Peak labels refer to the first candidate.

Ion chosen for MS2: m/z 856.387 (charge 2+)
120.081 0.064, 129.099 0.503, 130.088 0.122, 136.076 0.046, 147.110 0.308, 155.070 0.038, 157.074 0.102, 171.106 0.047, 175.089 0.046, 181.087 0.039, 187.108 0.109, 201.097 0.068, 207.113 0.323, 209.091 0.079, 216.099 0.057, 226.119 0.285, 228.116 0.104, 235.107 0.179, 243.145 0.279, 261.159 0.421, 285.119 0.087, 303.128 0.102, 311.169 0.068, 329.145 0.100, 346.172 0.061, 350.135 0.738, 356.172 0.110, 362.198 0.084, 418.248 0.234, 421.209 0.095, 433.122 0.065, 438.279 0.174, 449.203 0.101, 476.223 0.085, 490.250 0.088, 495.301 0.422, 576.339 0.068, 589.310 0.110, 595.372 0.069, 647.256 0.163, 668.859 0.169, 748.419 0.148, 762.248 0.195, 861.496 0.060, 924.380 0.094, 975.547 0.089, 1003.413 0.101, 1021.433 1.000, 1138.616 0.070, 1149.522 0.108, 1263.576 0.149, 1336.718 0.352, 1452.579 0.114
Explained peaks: 147.110 -> y1+, 490.250 -> y4+, 924.380 -> y8+, 1021.433 -> y9+, 1149.522 -> y10+, 1263.576 -> y11+, 235.107 -> b2+, 350.135 -> b3+, 449.203 -> b4+, 1452.579 -> b13+, 130.088 -> y1-NH3+, 1003.413 -> y9-H2O+, 207.113 -> a2+, 421.209 -> a4+, 243.145 -> internal-NK, 329.145 -> internal-DVN, 433.122 -> internal-PGC[Methylthio]E, 120.081 -> Imm-F
Ranked matches:
#1 SFDVNKPGC[Methylthio]EVDDLK, near certain
Modified residues: methylthio (MMTS) blocking on C9
Formula: C72H114N18O26S2
Calculated mass: 1710.7593 Da
Intensity explained: 45%
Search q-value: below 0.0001
From protein: Eukaryotic translation initiation factor 2 subunit 3 (EIF2S3, Q5ZMS3)
Precursor neutral mass: 1710.759 Da
Stretches of unproven order: S1-F2, G8-V11

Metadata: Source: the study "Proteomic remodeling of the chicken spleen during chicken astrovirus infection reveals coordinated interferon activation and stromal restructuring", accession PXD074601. The sample under study is from Gallus gallus. Conditions of this sample: strain: specific-pathogen-free White Leghorn; material: spleen; time: 4 days post-infection. Proteins were digested with trypsin. MS/MS acquired on Q Exactive.